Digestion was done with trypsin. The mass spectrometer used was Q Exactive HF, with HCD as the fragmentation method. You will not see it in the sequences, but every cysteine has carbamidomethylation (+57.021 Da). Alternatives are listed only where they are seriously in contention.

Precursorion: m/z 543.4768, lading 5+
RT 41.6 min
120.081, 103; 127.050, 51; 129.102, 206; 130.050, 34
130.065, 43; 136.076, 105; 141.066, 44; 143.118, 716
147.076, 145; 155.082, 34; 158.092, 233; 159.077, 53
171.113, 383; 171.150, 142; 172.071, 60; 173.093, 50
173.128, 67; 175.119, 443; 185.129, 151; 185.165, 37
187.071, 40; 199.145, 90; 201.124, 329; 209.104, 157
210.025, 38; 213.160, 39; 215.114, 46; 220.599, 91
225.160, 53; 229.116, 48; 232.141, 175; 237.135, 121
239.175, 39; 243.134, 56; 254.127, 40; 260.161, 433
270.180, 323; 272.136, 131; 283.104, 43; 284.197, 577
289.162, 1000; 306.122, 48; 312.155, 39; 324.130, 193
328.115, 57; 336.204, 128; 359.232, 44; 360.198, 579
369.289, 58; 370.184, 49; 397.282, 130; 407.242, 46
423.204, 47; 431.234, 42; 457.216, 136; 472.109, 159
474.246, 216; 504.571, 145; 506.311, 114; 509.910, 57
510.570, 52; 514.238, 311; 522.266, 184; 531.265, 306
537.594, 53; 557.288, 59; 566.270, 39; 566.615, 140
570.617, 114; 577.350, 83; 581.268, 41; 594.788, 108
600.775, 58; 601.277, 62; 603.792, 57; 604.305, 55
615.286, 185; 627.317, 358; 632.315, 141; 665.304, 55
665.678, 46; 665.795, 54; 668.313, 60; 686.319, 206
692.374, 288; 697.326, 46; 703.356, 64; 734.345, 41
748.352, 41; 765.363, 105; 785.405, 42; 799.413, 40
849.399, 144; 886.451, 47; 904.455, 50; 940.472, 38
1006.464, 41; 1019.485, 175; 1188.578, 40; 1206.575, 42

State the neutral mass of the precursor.
Applying (m/z − 1.00728) × 5 yields 2712.348 Da.

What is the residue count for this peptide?
Residue count: 28.

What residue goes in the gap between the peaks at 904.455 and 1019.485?
They sit 115.030 apart, and that matches aspartate (D) (residue mass 115.027).

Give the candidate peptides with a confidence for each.
AVVVHADPDDLGKGGHELSLATGNAGGR
Est. probability: 99%

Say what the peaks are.
141.066	internal TG-H2O
143.118	a2
155.082	internal AT-H2O
158.092	y1-NH3
159.077	internal TG
171.113	b2
171.150	internal VV-CO
172.071	internal GN
173.093	internal AT
173.128	internal LS-CO
175.119	y1
185.129	internal LA
187.071	internal AD
199.145	internal VV
201.124	internal LS
209.104	internal HA
215.114	y2-NH3
229.116	y5-NH3++
232.141	y2
237.135	internal VH
243.134	internal EL
270.180	b3
272.136	y3-NH3
289.162	y3
324.130	internal HAD
328.115	internal DPD
336.204	internal VVH
360.198	y4
407.242	internal VVHA
457.216	y5-NH3
474.246	y5
506.311	b5
514.238	y6-NH3
531.265	y6
566.615	b17+++
577.350	b6
604.305	b18+++
615.286	y7-NH3
632.315	y7
686.319	y8-NH3
692.374	b7
703.356	y8
785.405	b24+++
799.413	y9-NH3
886.451	b9-H2O
904.455	b9
940.472	b19-H2O++
1019.485	b10

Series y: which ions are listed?
y1, y2, y3, y4, y5, y6, y7 and y8.

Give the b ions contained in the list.
b2, b3, b5, b6, b7, b9, b10, b17, b18 and b24.

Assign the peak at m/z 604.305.
Peak at m/z 604.305, assigned b18+++: the first 18 residues (AVVVHADPDDLGKGGHEL), charge 3+.